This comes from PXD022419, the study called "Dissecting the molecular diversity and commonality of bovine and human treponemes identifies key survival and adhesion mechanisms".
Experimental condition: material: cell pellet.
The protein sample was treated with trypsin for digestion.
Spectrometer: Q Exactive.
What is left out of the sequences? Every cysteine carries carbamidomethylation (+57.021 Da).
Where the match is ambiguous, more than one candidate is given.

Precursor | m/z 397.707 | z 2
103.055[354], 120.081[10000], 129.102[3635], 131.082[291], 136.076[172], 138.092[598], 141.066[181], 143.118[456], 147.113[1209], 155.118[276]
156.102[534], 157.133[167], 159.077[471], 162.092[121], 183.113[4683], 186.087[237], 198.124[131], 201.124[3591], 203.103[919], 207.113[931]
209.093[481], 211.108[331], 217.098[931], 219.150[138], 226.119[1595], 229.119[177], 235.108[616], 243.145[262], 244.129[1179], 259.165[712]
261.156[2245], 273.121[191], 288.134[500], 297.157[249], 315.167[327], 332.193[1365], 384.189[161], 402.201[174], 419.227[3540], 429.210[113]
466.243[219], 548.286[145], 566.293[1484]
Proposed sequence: EVFSANK
Chance of being right: 99%
Chemical formula: C35H55N9O12 | Measured neutral mass: 793.399 Da
Fragment assignments: y1 +K = 147.11 | y2 +N = 261.16 | y3 +A = 332.19 | y4 +S = 419.23 | y5 +F = 566.29 | b2 +EV = 229.12 | y1-H2O = 129.10 | y2-H2O = 243.15 | y2-NH3 = 244.13 | y3-NH3 = 315.17 | y4-NH3 = 402.20 | y5-H2O = 548.29 | b2-H2O = 211.11 | a2 = 201.12 | internal SA-CO = 131.08 | internal SA-H2O = 141.07 | internal SA = 159.08 | internal AN = 186.09 | internal FS-CO = 207.11 | internal FS-H2O = 217.10 | internal FS = 235.11 | internal SAN = 273.12 | immonium F = 120.08